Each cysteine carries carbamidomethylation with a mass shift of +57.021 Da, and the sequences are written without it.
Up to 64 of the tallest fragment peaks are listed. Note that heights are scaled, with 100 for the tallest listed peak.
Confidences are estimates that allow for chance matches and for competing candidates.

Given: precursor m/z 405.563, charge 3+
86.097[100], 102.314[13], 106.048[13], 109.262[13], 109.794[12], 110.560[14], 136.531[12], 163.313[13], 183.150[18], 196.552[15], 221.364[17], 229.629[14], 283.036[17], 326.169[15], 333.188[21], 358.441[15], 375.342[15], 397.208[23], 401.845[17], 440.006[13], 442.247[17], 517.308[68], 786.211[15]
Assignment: PLDASTILASAR (prob. 0.75)
Measured neutral mass: 1213.667 Da
Fragment ions: y3 333.188 | y5 517.308 | b3 326.169 | b4 397.208 | a2 183.150 | immonium L/I 86.097

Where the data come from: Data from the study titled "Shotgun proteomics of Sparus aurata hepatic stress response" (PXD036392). The sample was prepared from Sparus aurata. Recorded for this sample: material: liver; trial: overcrowding; time: 54 days. The proteins underwent trypsin digestion. Recorded on Q Exactive.